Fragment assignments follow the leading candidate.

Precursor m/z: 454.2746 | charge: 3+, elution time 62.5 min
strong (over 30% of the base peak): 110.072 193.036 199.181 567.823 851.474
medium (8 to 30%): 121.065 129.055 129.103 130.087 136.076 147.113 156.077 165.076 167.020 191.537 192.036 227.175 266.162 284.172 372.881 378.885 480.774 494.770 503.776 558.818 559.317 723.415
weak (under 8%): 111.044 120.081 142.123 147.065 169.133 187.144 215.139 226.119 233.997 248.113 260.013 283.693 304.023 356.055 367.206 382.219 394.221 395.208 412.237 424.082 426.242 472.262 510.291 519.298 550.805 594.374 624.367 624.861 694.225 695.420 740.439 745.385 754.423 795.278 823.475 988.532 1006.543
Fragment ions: 110.072 (H immonium), 129.103 (y1-H2O), 130.087 (y1-NH3), 147.113 (y1), 199.181 (a2), 226.119 (PQ internal), 227.175 (b2), 266.162 (y2-H2O), 284.172 (y2), 378.885 (y9^3), 382.219 (PQR internal), 394.221 (y3-H2O), 395.208 (y3-NH3), 510.291 (y8-H2O^2), 519.298 (y8^2), 558.818 (y9-H2O^2), 559.317 (y9-NH3^2), 567.823 (y9^2), 594.374 (PQRVL internal), 624.367 (y10^2), 723.415 (PQRVLE internal)
What it could be:
1. LLPQRVLEQHK [0.99]
Chemical formula: C61H105N19O16
Order not fixed by the main ion series: Q4-Q9

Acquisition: The sample originates from Homo sapiens. Experimental condition: method: Q Exactive, LC-MS/MS. The digest was prepared with trypsin. Precursors were fragmented using HCD.